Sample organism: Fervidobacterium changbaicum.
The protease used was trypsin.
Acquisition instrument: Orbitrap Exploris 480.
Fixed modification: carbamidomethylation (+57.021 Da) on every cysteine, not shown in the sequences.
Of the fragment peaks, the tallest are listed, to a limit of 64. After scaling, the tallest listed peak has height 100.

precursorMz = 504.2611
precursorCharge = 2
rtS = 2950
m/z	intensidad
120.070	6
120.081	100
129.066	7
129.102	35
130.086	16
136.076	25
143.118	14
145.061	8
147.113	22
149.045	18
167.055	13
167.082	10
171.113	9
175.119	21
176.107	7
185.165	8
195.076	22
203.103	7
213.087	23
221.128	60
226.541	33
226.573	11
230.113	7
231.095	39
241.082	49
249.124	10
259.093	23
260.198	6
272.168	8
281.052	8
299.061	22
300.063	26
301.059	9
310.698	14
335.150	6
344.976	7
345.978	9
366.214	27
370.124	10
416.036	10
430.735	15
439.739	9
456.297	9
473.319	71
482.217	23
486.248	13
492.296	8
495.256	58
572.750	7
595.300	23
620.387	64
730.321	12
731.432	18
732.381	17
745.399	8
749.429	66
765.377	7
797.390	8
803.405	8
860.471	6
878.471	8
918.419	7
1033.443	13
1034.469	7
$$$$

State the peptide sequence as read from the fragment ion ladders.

The 2+ precursor ion, m/z 504.2611, has neutral mass 1006.508 Da.

The y-ion series, read from the C-terminus, with a start of 19.018 (water plus a proton):
y1 147.113: +128.095 = K
y2 260.198: +113.085 = L/I
y4 473.319: +213.121 = a gap that could be G + R, or N + V
y5 620.387: +147.068 = F
y6 749.429: +129.042 = E
y7 878.471: +129.042 = E
From the end of the y ladder to the whole peptide (MH+): 129.04 = E

That gives EEEF[213.121]LK; these steps do not settle the rest. Leu and Ile weigh the same, so both are written L.

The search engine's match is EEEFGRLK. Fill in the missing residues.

213.121 = GR (calculated 213.123)
The whole peptide comes to 1006.508 Da, against 1006.508 measured.

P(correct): 99%
Interpreted peaks: 120.081 [immonium F], 473.319 [y4], 749.429 [y6], 620.387 [y5], 495.256 [p-H2O 2+], 241.082 [b2-H2O], 231.095 [a2], 129.102 [y1-H2O], 366.214 [y6-H2O 2+], 259.093 [b2], 147.113 [y1], 130.086 [y1-NH3], 430.735 [y7-H2O 2+], 310.698 [y5 2+], 730.321 [b6-H2O], 370.124 [b3-H2O], 439.739 [y7 2+], 456.297 [y4-NH3], 878.471 [y7], 260.198 [y2]